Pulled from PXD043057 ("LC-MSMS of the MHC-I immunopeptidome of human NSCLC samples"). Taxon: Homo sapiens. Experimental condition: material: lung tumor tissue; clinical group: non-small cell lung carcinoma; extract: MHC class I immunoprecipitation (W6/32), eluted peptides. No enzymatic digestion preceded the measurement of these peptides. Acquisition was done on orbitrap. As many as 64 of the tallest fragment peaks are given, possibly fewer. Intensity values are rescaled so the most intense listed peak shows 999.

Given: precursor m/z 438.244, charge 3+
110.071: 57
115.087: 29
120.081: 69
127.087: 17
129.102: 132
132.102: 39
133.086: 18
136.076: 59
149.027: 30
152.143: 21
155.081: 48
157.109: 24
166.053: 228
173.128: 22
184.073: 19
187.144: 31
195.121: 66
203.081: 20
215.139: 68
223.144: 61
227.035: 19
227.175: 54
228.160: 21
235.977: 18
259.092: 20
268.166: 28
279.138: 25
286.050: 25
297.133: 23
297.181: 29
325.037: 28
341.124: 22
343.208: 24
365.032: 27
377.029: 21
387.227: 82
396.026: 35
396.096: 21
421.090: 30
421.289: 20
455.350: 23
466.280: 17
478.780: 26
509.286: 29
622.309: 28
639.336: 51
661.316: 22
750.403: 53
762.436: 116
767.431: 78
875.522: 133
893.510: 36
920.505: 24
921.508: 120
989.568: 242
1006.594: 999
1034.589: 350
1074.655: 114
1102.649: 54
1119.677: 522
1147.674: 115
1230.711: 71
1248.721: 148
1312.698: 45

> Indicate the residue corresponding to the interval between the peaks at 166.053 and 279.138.
The step is 113.085; leucine or isoleucine (L/I) has residue mass 113.084 and matches it.

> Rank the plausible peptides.
RRYYKPGLLM[+15.9949] (confidence 0.99)

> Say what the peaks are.
immonium Y at 136.076, b_2++ at 157.109, y_1 at 166.053, y_2-CH4SO at 215.139, PGL internal at 268.166, y_2 at 279.138, b_8-NH3++ at 509.286, b_4-NH3 at 622.309, b_4 at 639.336, b_5-NH3 at 750.403, b_5 at 767.431, a_7 at 893.510, b_7 at 921.508, a_8 at 1006.594, b_8 at 1034.589, a_9 at 1119.677, b_9 at 1147.674

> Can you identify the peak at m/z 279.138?
The peak at m/z 279.138 comes from y_2, that is, the last 2 residues (LM), charge 1+.

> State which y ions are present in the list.
y1 and y2.

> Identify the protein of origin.
Stearoyl-CoA desaturase (SCD, O00767), residues 215 to 224.

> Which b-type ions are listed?
b2, b4, b5, b7, b8 and b9.